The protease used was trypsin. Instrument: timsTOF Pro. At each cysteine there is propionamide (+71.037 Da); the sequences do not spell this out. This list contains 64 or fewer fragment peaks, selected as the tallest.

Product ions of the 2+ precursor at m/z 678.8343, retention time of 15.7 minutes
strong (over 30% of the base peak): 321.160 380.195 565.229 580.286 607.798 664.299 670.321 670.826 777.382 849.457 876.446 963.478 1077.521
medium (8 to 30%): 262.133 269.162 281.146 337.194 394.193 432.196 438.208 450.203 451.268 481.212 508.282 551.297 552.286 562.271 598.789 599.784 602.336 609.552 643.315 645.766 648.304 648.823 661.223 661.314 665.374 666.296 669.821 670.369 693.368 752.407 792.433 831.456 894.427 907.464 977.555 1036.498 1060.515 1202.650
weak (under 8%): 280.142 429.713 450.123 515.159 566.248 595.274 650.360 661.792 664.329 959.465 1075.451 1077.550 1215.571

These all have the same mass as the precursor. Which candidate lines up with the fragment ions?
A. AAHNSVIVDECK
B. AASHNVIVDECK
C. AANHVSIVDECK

The answer is A.

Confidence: near certain, 99%
Ions assigned:
- y2, 321.16
- y3, 450.20
- y4, 565.23
- y5, 664.30
- y6, 777.38
- y7, 876.45
- y8, 963.48
- y9, 1077.52
- y10++, 607.80
- y11++, 643.32
- b3, 280.14
- b5, 481.21
- b6, 580.29
- b7, 693.37
- b8, 792.43
- b9, 907.46
- b10, 1036.50
- y3-H2O, 432.20
- y6-H2O++, 380.20
- y9-NH3, 1060.52
- y10-H2O++, 598.79
- b3-H2O, 262.13
- b6-H2O, 562.27
- a6, 552.29
- a7, 665.37
- parent-H2O++, 669.82
- parent-NH3++, 670.32
- internal HNSV, 438.21
- parent-NH3++ M+1, 670.83